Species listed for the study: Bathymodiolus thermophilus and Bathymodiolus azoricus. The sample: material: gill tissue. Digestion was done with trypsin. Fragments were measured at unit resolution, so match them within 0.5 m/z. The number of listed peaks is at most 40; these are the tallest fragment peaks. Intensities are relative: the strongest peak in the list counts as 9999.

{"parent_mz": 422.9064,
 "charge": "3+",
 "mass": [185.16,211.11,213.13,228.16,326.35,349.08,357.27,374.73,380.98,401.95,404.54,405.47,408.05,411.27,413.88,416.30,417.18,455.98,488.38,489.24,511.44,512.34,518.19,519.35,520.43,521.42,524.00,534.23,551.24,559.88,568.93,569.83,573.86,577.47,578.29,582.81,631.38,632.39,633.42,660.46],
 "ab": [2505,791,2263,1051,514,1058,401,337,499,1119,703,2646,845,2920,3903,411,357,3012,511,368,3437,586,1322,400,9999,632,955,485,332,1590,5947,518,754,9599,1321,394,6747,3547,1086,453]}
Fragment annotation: 488.38 -> y4; 349.08 -> y6++ +AH; 405.47 -> y7++ +L; 455.98 -> y8++ +T; 520.43 -> y9++ +E; 577.47 -> y10++ +N; 228.16 -> b2 +LN; 357.27 -> b3 +E; 511.44 -> b9++; 211.11 -> b2-NH3
Candidates, best first:
1. LNETLAHELVK: 99%
Modified residues: none; Molecular formula: C56H95N15O18; Monoisotopic mass: 1265.6980 Da; Error: -0.5 ppm; Share of listed intensity explained: 43%; Cleavages seen: 7 of 10; Measured neutral mass: 1265.697 Da; Residues the ladder does not order: A6-H7, E8-L9, V10-K11